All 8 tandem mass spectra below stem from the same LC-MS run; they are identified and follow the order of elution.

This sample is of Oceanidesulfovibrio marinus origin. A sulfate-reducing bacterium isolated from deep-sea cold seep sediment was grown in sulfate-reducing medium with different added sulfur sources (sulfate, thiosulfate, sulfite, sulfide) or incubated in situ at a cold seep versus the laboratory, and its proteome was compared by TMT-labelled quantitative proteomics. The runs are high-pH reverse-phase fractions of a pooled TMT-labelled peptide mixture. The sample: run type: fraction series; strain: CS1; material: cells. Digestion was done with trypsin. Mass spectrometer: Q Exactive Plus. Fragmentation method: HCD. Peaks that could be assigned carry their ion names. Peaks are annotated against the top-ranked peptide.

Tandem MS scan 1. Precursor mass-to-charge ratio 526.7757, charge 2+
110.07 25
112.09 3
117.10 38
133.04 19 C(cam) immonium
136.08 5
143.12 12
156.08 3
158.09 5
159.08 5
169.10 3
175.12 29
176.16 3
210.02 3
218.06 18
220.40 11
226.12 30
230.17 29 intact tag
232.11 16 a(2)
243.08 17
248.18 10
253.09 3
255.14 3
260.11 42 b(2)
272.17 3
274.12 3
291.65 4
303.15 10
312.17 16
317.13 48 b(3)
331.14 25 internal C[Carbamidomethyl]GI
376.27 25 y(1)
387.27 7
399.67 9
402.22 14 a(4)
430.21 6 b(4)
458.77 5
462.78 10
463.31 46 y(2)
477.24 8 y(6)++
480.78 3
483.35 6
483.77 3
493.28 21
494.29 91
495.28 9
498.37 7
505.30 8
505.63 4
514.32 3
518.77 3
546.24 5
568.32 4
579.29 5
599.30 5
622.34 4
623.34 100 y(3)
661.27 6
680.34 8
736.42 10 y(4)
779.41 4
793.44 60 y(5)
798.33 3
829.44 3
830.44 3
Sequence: VC[Carbamidomethyl]GIC[Carbamidomethyl]SK[TMT6plex]
Confidence: very high, 99%
Alternatives: none close
Formula: C40[13C]4H78N11[15N]O13S2
Precursor mass error: +1.1 ppm

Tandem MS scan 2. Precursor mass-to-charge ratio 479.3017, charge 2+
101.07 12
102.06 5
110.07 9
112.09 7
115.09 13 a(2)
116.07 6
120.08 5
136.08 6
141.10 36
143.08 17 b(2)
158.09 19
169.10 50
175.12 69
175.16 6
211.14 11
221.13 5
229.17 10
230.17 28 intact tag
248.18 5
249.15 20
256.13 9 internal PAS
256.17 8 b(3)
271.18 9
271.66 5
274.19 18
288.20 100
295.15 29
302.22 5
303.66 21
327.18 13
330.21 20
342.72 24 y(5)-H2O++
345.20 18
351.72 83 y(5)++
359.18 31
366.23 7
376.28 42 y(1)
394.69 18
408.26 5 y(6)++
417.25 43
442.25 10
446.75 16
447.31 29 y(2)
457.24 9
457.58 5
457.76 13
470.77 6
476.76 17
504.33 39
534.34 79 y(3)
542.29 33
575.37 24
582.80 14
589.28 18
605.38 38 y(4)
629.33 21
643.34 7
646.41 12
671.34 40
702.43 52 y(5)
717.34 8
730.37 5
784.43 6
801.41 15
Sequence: AALPASAK[TMT6plex]
Confidence: very high, 99%
Alternatives: none close
Formula: C40[13C]4H77N10[15N]O12
Precursor mass error: +3.2 ppm

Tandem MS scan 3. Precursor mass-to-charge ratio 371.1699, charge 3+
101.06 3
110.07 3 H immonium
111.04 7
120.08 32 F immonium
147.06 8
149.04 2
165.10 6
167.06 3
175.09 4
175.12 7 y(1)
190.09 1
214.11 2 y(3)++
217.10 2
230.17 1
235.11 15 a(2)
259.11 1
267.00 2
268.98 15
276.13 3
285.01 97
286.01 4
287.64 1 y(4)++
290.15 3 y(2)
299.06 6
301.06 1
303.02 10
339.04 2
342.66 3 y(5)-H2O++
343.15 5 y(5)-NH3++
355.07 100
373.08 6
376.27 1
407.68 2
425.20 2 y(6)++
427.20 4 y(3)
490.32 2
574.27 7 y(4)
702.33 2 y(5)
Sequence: DFFQFHDR
Confidence: high, 90%
Alternatives: none close
Formula: C52H66N14O14
Precursor mass error: -0.4 ppm

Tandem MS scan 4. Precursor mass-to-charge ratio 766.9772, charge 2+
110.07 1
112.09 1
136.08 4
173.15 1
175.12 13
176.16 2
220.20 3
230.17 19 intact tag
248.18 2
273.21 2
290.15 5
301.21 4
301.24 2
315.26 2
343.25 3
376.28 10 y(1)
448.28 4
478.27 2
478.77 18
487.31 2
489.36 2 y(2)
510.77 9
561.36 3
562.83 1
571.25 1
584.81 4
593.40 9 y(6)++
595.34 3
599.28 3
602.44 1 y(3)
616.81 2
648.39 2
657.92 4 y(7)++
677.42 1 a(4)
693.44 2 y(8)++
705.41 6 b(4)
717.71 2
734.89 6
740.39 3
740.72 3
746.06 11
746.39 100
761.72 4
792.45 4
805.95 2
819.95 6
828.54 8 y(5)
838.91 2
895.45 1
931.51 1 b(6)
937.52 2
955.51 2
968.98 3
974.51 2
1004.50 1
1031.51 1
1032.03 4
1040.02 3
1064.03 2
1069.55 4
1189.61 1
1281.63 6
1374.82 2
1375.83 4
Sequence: FAEK[TMT6plex]PEILK[TMT6plex]
Confidence: high, 90%
Alternatives: none close
Formula: C67[13C]8H123N13[15N]2O18
Precursor mass error: +1.2 ppm

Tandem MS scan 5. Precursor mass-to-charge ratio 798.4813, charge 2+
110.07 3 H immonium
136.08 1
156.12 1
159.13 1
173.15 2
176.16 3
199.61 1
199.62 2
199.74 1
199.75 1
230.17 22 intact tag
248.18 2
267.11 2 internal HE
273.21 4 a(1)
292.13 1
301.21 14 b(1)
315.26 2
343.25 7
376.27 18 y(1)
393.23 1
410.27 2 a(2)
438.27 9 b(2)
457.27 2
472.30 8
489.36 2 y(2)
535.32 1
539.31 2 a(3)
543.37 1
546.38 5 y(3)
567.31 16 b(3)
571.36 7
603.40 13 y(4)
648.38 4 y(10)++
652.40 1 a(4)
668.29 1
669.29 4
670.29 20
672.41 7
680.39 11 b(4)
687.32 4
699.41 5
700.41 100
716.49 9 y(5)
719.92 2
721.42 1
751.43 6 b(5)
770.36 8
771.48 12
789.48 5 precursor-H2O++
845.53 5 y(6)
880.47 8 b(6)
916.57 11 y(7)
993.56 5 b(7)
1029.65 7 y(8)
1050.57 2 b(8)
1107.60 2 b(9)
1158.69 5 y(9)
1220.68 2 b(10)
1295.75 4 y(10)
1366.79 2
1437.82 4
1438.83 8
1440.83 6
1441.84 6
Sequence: [TMT6plex]-AHEIAELGGIK[TMT6plex]
Confidence: very high, 99%
Alternatives: none close
Formula: C66[13C]8H124N16[15N]2O20
Precursor mass error: +2.0 ppm
Termini: one end was not made by the enzyme

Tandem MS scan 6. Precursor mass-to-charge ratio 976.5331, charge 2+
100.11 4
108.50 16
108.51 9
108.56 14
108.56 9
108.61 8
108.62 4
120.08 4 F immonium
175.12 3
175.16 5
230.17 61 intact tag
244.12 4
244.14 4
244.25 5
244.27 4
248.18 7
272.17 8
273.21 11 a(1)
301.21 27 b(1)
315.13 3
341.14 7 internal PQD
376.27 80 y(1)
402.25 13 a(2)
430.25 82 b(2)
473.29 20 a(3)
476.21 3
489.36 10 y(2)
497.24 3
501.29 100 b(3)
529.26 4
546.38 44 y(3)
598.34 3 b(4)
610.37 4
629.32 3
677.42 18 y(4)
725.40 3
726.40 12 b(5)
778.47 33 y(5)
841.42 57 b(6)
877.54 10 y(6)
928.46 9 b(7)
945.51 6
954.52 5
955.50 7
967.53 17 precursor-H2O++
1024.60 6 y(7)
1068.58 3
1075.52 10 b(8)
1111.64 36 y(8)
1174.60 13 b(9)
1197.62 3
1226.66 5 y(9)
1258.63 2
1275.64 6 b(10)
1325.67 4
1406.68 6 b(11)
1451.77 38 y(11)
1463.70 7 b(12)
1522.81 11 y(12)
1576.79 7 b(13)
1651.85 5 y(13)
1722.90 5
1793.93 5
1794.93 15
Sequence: [TMT6plex]-AEAPQDSFVTMGIK[TMT6plex]
Confidence: very high, 99%
Alternatives: none close
Formula: C81[13C]8H144N18[15N]2O26S
Precursor mass error: +1.3 ppm
Termini: one end was not made by the enzyme

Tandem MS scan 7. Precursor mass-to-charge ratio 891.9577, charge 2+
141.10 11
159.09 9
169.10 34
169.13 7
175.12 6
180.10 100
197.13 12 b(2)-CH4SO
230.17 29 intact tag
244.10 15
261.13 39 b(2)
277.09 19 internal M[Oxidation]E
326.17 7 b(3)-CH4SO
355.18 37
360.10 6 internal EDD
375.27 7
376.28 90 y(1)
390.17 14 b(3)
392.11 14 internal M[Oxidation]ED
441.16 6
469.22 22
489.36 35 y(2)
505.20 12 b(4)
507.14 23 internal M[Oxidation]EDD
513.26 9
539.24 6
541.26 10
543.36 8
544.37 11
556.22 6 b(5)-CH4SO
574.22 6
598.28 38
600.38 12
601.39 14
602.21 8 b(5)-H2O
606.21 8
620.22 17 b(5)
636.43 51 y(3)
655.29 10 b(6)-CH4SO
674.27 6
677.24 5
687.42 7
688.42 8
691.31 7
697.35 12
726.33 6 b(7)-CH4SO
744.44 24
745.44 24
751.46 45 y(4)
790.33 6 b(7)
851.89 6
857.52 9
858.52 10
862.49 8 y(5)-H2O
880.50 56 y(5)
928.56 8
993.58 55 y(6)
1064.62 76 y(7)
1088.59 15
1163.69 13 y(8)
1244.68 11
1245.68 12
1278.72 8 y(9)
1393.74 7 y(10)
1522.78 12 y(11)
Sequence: LM[Oxidation]EDDVALEDFLK[TMT6plex]
Confidence: very high, 99%
Alternatives: none close
Formula: C76[13C]4H128N15[15N]O27S
Precursor mass error: +2.7 ppm

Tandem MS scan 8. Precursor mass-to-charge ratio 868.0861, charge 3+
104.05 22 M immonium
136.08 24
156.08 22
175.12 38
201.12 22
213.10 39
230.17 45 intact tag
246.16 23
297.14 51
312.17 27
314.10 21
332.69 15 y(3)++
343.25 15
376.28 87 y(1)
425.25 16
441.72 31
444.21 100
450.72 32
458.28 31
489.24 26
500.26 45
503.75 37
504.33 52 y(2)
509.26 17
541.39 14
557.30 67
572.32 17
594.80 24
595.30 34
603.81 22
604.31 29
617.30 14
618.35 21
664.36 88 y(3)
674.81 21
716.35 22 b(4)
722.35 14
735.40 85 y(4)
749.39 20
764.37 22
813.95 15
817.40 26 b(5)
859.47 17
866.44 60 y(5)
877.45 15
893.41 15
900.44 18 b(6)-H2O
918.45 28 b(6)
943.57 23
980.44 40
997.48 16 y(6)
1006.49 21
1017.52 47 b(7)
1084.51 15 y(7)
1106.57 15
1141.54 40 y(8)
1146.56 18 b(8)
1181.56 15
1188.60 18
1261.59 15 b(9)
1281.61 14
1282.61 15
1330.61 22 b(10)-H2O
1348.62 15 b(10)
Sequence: [TMT6plex]-QN[Deamidated]GWTTVEDSLGSMMAC[Carbamidomethyl]QK[TMT6plex]
Confidence: high, 85%
Alternatives: [TMT6plex]-Q[Deamidated]NGWTTVEDSLGSMMAC[Carbamidomethyl]QK[TMT6plex] (very low, 15%)
Formula: C103[13C]8H178N26[15N]2O37S3
Precursor mass error: +3.3 ppm